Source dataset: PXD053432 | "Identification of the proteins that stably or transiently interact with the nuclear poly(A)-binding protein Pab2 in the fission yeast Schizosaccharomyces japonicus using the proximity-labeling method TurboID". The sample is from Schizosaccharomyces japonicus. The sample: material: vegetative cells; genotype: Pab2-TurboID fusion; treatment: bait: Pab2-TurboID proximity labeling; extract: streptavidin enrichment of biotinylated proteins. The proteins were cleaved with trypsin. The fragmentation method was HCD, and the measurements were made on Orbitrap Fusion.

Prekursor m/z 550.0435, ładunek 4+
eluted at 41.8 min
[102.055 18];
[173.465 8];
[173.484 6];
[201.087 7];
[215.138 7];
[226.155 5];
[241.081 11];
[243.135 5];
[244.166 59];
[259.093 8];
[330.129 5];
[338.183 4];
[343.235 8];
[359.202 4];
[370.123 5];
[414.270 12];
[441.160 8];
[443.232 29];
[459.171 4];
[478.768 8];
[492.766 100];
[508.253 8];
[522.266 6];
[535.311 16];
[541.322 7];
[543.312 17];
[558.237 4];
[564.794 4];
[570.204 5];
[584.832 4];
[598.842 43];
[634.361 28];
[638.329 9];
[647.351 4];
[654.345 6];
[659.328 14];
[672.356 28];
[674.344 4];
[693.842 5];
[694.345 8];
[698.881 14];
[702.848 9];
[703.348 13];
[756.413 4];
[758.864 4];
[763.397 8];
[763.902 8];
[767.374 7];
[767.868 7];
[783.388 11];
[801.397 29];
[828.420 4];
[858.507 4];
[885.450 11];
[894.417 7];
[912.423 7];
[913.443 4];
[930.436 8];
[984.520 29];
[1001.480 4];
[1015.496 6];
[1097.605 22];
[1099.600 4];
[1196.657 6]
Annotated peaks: 102.055: E immonium | 201.087: internal AE | 215.138: internal IE-CO | 226.155: y2-H2O | 241.081: internal EE-H2O | 243.135: internal IE | 244.166: y2 | 259.093: internal EE | 330.129: internal AEE | 338.183: b3 | 343.235: y3 | 414.270: y4 | 443.232: b8²⁺ | 459.171: internal AEEE | 492.766: b9²⁺ | 543.312: y5 | 598.842: b11²⁺ | 634.361: b12²⁺ | 647.351: internal PAHIEV | 654.345: y6-H2O | 672.356: y6 | 698.881: b13²⁺ | 756.413: b7 | 763.397: b14²⁺ | 763.902: b14²⁺ iso1 | 783.388: y7-H2O | 801.397: y7 | 885.450: b8 | 912.423: y8-H2O | 930.436: y8 | 984.520: b9 | 1001.480: y9 | 1097.605: b10
Top candidate: LSHPAHIEVIVAEEEEAVPK (firm)
Modifications: none | Elemental formula: C98H157N25O32 | Calculated monoisotopic mass: 2196.1426 Da | Mass error: +1.0 ppm | Intensity explained: 73% | Backbone bonds with an ion: 13 of 19 | Protein: 60S ribosomal protein L17 (rpl17b, B6JX14) | Location: 140-159 | Precursor neutral mass: 2196.145 Da | Stretches of unproven order: L1-H3, P4-I7, P19-K20